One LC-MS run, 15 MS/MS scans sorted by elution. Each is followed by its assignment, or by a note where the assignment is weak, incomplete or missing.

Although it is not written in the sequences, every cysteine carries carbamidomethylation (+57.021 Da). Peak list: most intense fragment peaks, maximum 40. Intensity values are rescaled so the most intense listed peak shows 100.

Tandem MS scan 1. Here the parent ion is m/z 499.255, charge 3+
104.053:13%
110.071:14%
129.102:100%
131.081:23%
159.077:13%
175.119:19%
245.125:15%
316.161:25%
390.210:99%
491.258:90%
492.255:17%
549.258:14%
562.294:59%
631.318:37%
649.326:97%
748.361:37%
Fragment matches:
175.119,y1
390.210,y4
491.258,y5
562.294,y6
649.326,y7
748.361,b8
245.125,y2-17
316.161,y3-17
631.318,y7-18
131.081,int(TG-28)
159.077,int(TG)
104.053,immonium M
Candidate sequences:
#1 MKVSSTGGVSATGASR 0.90
Molecular formula: C59H106N20O23S; Calculated monoisotopic mass: 1494.7460 Da; Share of listed intensity explained: 79%; Bonds covered: 6 of 15; Source protein: Flagellar assembly protein FliX (fliX, O32348); Location: 1-16

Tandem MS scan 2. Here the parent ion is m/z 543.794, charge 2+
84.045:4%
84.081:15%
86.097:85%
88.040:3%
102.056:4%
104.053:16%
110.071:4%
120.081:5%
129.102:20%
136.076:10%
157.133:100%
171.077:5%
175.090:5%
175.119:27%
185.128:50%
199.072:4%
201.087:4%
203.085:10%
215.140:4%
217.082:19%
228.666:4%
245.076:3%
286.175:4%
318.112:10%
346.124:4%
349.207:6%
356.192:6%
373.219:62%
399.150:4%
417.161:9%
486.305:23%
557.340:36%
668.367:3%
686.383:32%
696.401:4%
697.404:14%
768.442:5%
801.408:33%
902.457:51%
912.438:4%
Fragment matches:
175.119,y1
373.219,y3
486.305,y4
557.340,y5
686.383,y6
801.408,y7
902.457,y8
185.128,b2
286.175,b3
356.192,y3-17
668.367,y6-18
157.133,a2
199.072,int(TD-18)
201.087,int(EA)
215.140,int(LT)
217.082,int(TD)
245.076,int(DE)
346.124,int(TDE)
417.161,int(TDEA)
84.045,immonium E-18
86.097,immonium L/I
88.040,immonium D
102.056,immonium E
Candidate sequences:
#1 ALTDEAIPTR 0.99
Molecular formula: C46H79N13O17; Calculated monoisotopic mass: 1085.5717 Da; Share of listed intensity explained: 80%; Bonds covered: 7 of 9; Source protein: Lysine--tRNA ligase (lysS, B8GXH3); Location: 96-105

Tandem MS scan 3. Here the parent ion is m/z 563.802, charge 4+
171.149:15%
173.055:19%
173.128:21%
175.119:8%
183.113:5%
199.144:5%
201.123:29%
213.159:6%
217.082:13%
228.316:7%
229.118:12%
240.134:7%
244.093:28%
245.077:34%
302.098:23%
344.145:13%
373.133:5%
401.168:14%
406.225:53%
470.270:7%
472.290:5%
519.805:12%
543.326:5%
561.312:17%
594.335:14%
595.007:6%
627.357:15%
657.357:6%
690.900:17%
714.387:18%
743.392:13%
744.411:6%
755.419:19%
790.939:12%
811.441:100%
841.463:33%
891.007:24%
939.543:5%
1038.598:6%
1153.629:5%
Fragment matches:
175.119,y1
472.290,y4
543.326,y5
714.387,y7
811.441,y8
406.225,y8^2
939.543,y9
470.270,y9^2
1038.598,y10
519.805,y10^2
1153.629,y11
690.900,y13^2
755.419,y14^2
790.939,y15^2
841.463,y16^2
561.312,y16^3
891.007,y17^2
594.335,y17^3
627.357,y18^3
244.093,b3
373.133,b4
171.149,int(VV-28)
173.055,int(GD)
173.128,int(VT-28)
183.113,int(VT-18)
199.144,int(VV)
201.123,int(VT)
217.082,int(DE-28)
229.118,int(EV)
245.077,int(DE)
302.098,int(GDE)
344.145,int(DEV)
401.168,int(GDEV)
Candidate sequences:
#1 AGDEVVTAEKVDVKPGNASPLR 0.99
Molecular formula: C96H162N28O34; Calculated monoisotopic mass: 2251.1808 Da; Share of listed intensity explained: 92%; Bonds covered: 15 of 21; Source protein: Large ribosomal subunit protein uL2 (rplB, B8H4D7); Location: 112-133

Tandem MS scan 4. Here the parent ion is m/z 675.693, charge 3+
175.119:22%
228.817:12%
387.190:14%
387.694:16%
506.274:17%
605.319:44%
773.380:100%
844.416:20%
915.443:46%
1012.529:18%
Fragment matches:
175.119,y1
773.380,y7
387.190,y7^2
844.416,y8
915.443,y9
506.274,b10^2
Candidate sequences:
#1 LKQEAEAIGAVAAPTDVADR 0.90
Molecular formula: C86H145N25O31; Calculated monoisotopic mass: 2024.0538 Da; Share of listed intensity explained: 71%; Bonds covered: 5 of 19; Source protein: Short chain dehydrogenase (CCNA_03799, A0A0H3CG21); Location: 75-94

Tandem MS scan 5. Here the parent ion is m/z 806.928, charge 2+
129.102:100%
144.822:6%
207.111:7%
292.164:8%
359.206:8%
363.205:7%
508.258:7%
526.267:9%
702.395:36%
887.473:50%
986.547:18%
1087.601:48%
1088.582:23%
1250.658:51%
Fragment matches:
359.206,y3
702.395,y6
887.473,y8
986.547,y9
1087.601,y10
1250.658,y11
363.205,b3
526.267,b4
508.258,b4-18
207.111,a2
292.164,int(YK)
Candidate sequences:
#1 AYKYTVGQPFVSPR 0.90
Molecular formula: C76H113N19O20; Calculated monoisotopic mass: 1611.8409 Da; Share of listed intensity explained: 66%; Bonds covered: 6 of 13; Source protein: Citrate synthase (CCNA_01983, A0A0H3C985); Location: 175-188

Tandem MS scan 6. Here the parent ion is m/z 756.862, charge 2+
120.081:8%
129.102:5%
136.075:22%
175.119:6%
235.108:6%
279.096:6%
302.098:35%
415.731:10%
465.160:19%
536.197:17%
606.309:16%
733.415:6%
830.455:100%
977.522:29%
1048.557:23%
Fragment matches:
175.119,y1
830.455,y7
415.731,y7^2
977.522,y8
1048.557,y9
606.309,y10^2
302.098,b3
465.160,b4
536.197,b5
235.108,int(YA)
279.096,int(DY)
120.081,immonium F
136.075,immonium Y
Candidate sequences:
#1 ADDYAFPKGELMR 0.99
Molecular formula: C67H101N17O21S; Calculated monoisotopic mass: 1511.7079 Da; Share of listed intensity explained: 97%; Bonds covered: 5 of 12; Source protein: Enoyl-[acyl-carrier-protein] reductase [NADH] (fabI, A0A0H3CEH0); Location: 2-14

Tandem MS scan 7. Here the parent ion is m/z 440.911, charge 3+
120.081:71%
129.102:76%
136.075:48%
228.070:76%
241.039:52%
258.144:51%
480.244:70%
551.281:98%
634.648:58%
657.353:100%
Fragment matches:
480.244,y4
551.281,y5
657.353,b7
129.102,y1-18
258.144,y2-18
120.081,immonium F
Candidate sequences:
#1 KSAELGALAGFEK 0.90
Molecular formula: C59H97N15O19; Calculated monoisotopic mass: 1319.7085 Da; Share of listed intensity explained: 67%; Bonds covered: 3 of 12; Source protein: Phosphomannomutase/phosphoglucomutase (CCNA_02347, A0A0H3CAF5); Location: 333-345

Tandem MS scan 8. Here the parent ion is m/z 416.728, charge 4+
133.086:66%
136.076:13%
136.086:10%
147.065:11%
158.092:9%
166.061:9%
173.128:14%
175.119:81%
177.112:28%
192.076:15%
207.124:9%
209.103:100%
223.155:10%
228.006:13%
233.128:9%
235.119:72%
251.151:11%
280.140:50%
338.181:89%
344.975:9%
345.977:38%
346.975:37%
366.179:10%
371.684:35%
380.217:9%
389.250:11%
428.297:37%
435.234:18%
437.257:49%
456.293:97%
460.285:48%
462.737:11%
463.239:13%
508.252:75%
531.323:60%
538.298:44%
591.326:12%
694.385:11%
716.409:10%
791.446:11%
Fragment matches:
175.119,y1
338.181,y2
437.257,y3
538.298,y4
209.103,b2
280.140,b3
508.252,b5
371.684,b7^2
158.092,y1-17
591.326,y5-18
791.446,y7-18
462.737,b9-18^2
207.124,int(PH-28)
223.155,int(HI-28)
235.119,int(PH)
251.151,int(HI)
435.234,int(PHIS)
136.076,immonium Y
463.239,b9-18^2+i
Candidate sequences:
#1 AHAIDPHISIATVYR 0.99
Molecular formula: C75H118N22O21; Calculated monoisotopic mass: 1662.8842 Da; Share of listed intensity explained: 56%; Bonds covered: 8 of 14; Source protein: Ferric uptake regulation protein (fur, A0A0H3C2M1); Location: 42-56

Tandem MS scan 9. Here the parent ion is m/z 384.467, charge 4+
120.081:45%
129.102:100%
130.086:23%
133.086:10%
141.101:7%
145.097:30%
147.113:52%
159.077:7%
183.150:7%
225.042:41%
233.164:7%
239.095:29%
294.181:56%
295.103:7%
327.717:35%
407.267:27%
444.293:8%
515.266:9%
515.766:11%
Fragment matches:
147.113,y1
294.181,y2
407.267,y3
515.266,b10^2
129.102,y1-18
130.086,y1-17
145.097,a2
120.081,immonium F
515.766,b10^2+i
Candidate sequences:
#1 TAKDALKDADVLFK 0.90
Molecular formula: C69H115N17O22; Calculated monoisotopic mass: 1533.8403 Da; Share of listed intensity explained: 69%; Bonds covered: 4 of 13; Source protein: NAD(P) transhydrogenase subunit alpha part 1 (CCNA_03414, A0A0H3CC88); Location: 63-76

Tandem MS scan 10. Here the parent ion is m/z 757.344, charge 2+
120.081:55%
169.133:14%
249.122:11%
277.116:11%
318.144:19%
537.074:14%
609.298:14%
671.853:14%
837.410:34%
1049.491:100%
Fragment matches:
609.298,y5
837.410,y7
1049.491,y9
318.144,b3-18
249.122,int(TF)
277.116,int(FE)
120.081,immonium F
Candidate sequences:
#1 STFEPDLDAYAER 0.90
Molecular formula: C66H96N16O25; Calculated monoisotopic mass: 1512.6733 Da; Share of listed intensity explained: 85%; Bonds covered: 3 of 12; Source protein: DUF1491 domain-containing protein (CCNA_01118, A0A0H3C766); Location: 69-81

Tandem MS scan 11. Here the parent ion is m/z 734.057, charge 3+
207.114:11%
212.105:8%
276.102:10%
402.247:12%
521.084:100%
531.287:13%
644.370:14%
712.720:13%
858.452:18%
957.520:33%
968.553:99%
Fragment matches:
402.247,y3
531.287,y4
644.370,y5
968.553,y8
858.452,b8
957.520,b9
207.114,a2
712.720,precursor-64^3
212.105,int(PN)
276.102,int(QM(ox))
Candidate sequences:
#1 SFGRIPEAVQM(ox)PNLIEVQR 0.90
Molecular formula: C96H158N28O29S; Calculated monoisotopic mass: 2199.1470 Da; Share of listed intensity explained: 70%; Bonds covered: 6 of 18; Source protein: DNA-directed RNA polymerase subunit beta (rpoB, B8GZW7); Location: 14-32

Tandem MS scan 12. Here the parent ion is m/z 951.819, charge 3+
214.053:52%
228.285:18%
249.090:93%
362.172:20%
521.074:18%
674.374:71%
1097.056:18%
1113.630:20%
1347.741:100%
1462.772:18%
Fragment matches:
1113.630,y12
1347.741,y14
674.374,y14^2
1462.772,y15
249.090,b2
362.172,b3
Candidate sequences:
#1 TM(ox)LSTLNETGEVVDPHTAVGLAAAQGVR 0.60

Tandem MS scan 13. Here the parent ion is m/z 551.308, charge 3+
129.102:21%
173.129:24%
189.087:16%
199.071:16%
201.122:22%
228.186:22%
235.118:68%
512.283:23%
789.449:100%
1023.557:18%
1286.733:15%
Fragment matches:
789.449,y7
1023.557,y9
512.283,y9^2
129.102,y1-18
199.071,b2-18
189.087,a2
173.129,int(SI-28)
201.122,int(SI)
235.118,int(PH)
Candidate sequences:
#1 ESIVTVPHPVFGEIK 0.60

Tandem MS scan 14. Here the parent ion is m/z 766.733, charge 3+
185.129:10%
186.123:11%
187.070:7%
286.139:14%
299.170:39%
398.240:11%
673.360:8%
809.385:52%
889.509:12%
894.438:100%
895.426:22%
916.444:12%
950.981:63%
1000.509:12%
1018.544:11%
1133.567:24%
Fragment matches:
673.360,y7
916.444,y9
809.385,y15^2
894.438,y17^2
950.981,y18^2
1000.509,y19^2
185.129,b2
299.170,b3
398.240,b4
187.070,int(DA)
Candidate sequences:
#1 LANVLGLPFRDADNEVEAAAGR 0.90
Molecular formula: C99H160N30O33; Calculated monoisotopic mass: 2297.1764 Da; Share of listed intensity explained: 77%; Bonds covered: 7 of 21; Source protein: Shikimate kinase (aroK, B8H331); Location: 51-72

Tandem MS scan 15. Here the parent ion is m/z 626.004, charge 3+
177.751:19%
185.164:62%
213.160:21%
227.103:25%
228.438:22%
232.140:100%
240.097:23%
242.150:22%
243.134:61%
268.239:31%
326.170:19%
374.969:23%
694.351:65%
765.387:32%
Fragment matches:
232.140,y2
694.351,y6
765.387,y7
213.160,b2
185.164,a2
227.103,int(PE)
242.150,int(AVA)
326.170,int(PEV)
Candidate sequences:
#1 LVFAPEVGGAVAAFTVDGR 0.60

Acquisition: Source species: Caulobacter vibrioides. The study maps protein interaction partners of the cell-division regulator DipM and its autolysin targets in Caulobacter crescentus by crosslinking co-immunoprecipitation and mass spectrometry. These runs belong to the SdpA-FLAG bait experiment, in which the FLAG-tagged lytic transglycosylase SdpA is compared with an untagged SdpA control strain. Sample details: strain: NA1000 derivative; material: cells; extract: anti-FLAG co-immunoprecipitation after formaldehyde crosslinking. Digestion of the proteins employed trypsin. Fragmentation by HCD; spectra measured on Q Exactive Plus.